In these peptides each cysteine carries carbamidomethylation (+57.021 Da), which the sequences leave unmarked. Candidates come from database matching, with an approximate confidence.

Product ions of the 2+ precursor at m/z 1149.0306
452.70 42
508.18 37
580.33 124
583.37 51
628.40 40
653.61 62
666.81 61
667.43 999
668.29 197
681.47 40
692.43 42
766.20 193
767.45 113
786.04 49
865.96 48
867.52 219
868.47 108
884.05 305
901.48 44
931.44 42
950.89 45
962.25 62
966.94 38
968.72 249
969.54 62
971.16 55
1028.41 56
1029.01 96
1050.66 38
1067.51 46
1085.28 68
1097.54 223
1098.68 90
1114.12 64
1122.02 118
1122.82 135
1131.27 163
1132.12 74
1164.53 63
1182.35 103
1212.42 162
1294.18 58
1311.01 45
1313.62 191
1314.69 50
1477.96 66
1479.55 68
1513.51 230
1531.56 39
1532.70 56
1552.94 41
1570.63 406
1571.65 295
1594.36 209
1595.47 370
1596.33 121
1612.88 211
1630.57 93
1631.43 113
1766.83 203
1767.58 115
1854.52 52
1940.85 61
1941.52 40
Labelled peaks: [(580.33, "y4"), (667.43, "y5 +S"), (867.52, "y7 +TV"), (968.72, "y8 +T"), (1097.54, "y9 +E"), (1212.42, "y10 +D"), (1313.62, "y11 +T"), (1570.63, "y14 +GGE[Methyl]"), (786.04, "y14(2+)"), (1766.83, "y16 +PV"), (884.05, "y16(2+)"), (1940.85, "y18 +SS"), (971.16, "y18(2+)"), (1028.41, "y19(2+) +D"), (628.40, "b6"), (1531.56, "b15"), (1630.57, "b16 +V"), (767.45, "b8-NH3"), (1067.51, "b11-H2O"), (1182.35, "b12-H2O"), (1612.88, "b16-H2O"), (766.20, "y6 or b8-H2O"), (1513.51, "y13 or b15-H2O"), (668.29, "y5 13C"), (868.47, "y7 13C"), (969.54, "y8 13C"), (1098.68, "y9 13C"), (1314.69, "y11 13C"), (1571.65, "y14 13C"), (1631.43, "b16 13C")]
Candidate: QIDSSPVGGE[Methyl]TDETTVSQNYR - 85%
Modifications: methylation on E10
Calculated monoisotopic mass: 2296.0455 Da
Bond coverage: 13 of 20
Source protein: Protein transport protein Sec16A (SEC16A, O15027)
Protein positions: 565-585
Organism: Homo sapiens
Observed mass: 2296.047 Da
Residues whose order the peaks leave open: Q1-I2, G8-E10, Q18-R21

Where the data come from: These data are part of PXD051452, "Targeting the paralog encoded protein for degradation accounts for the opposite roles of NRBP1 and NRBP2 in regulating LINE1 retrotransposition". The material is from Homo sapiens. The sample: strain: MCF-7; material: cells; extract: immunoprecipitate, in-gel trypsin digest. Peptides were generated by digestion with trypsin. MS2 resolution: low (0.5 m/z tolerance).